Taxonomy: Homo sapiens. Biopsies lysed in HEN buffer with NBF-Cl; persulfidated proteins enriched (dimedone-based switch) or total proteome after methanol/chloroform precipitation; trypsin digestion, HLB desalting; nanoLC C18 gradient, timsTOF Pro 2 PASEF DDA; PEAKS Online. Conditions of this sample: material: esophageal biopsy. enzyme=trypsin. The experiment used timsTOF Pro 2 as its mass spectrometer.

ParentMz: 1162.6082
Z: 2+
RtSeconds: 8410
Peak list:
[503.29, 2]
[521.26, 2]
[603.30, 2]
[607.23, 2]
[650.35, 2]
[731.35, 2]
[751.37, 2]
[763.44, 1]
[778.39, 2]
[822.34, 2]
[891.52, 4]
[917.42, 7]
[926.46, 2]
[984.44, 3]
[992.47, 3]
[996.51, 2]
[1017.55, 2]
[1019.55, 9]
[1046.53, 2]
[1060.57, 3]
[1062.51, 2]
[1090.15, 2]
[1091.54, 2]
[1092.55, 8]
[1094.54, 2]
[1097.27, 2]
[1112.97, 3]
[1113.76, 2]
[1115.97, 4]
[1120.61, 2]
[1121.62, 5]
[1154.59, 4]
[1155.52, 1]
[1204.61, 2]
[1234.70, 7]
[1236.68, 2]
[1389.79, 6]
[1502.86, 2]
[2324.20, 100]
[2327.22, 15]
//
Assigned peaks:
503.29 y4
650.35 y5
763.44 y6
1019.55 y9
1120.61 y10
1389.79 y13
1502.86 y14
1060.57 y21^2
992.47 b11
1091.54 b12
1204.61 b13
Call: GFSSGTVDALGVLTGAQLFS(+27.99)LQK, probability 20% / GFSSGTVDALGVLTGAQLFSLQK(+27.99), probability 15%
Positional isomers that this scan does not fully resolve.